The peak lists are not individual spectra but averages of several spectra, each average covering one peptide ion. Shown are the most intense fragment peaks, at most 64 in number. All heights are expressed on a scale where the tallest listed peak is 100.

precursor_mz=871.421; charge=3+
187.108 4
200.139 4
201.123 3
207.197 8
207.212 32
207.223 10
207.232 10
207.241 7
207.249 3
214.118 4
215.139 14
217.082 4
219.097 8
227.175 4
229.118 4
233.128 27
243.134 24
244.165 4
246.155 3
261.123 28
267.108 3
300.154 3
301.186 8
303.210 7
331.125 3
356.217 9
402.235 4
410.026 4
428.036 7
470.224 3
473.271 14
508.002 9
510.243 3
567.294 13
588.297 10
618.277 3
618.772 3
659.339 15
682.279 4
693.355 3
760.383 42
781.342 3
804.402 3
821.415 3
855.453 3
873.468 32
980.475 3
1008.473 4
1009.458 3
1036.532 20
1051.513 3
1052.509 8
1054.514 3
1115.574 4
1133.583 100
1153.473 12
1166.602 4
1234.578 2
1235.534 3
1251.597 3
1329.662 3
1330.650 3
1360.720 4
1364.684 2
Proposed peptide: IELSS[Phospho]AQQTDVNLPYITADATGPK [uncertain, 45%]; IELS[Phospho]SAQQTDVNLPYITADATGPK [outside chance, 35%]; IELSSAQQT[Phospho]DVNLPYITADATGPK [outside chance, 20%]
From protein: Chaperone protein DnaK (dnaK, P0A6Y8) | Location: 271-294 | Organism: Escherichia coli
Fragment matches (first sequence):
244.17 → y2
301.19 → y3
402.24 → y4
473.27 → y5
588.30 → y6
659.34 → y7
760.38 → y8
873.47 → y9
1036.53 → y10
1133.58 → y11
567.29 → y11^2
1360.72 → y13
243.13 → b2
356.22 → b3
1153.47 → b10
855.45 → y9-H2O
1115.57 → y11-H2O
215.14 → a2
201.12 → int LS
214.12 → int VN
217.08 → int TD
233.13 → int PY-CO
261.12 → int PY

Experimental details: Sample from Escherichia coli. Fragmentation used: HCD.